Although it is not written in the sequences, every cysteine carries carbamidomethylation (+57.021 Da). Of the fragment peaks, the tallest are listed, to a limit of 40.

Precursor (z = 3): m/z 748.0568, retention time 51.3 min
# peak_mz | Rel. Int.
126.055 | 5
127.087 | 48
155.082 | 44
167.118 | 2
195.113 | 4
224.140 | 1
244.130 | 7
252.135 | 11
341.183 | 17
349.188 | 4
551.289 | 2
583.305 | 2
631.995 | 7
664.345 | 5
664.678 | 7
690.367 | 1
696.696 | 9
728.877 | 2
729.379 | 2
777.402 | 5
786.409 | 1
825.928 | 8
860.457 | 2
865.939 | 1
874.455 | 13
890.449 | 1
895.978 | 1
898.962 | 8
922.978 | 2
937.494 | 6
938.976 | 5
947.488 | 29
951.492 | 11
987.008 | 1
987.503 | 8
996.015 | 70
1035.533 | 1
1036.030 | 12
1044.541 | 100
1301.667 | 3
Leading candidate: GPPPPPQGGRPPRPAQ[+0.9840]GQQPPQ, probability 35% / GPPPPPQGGRPPRPAQGQ[+0.9840]QPPQ, probability 25% / GPPPPPQGGRPPRPAQGQQ[+0.9840]PPQ, probability 25%
The fragments leave the site open.
Organism: Homo sapiens
Annotation (first sequence): y20++ (1044.541) | y19++ (996.015) | a2 (127.087) | b2 (155.082) | y18++ (947.488) | y3 (341.183) | y20-NH3++ (1036.030) | b19++ (951.492) | b3 (252.135) | y20+++ (696.696) | y17++ (898.962) | y19-NH3++ (987.503) | y2 (244.130) | y19+++ M+1 (664.678) | y18-NH3++ (938.976) | y19+++ (664.345) | b4 (349.188) | int PP (195.113) | y12 (1301.667) | int PP-CO (167.118) | y13++ (729.379) | y15++ (786.409) | a3 (224.140) | y17-NH3++ (890.449)

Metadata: The sample under study is from Homo sapiens. Sample conditions: material: stimulated saliva; extract: LysC and trypsin digest; method: nano-LC C18 reversed phase, Q Exactive HF, top12 DDA HCD. MS/MS fragmentation: HCD.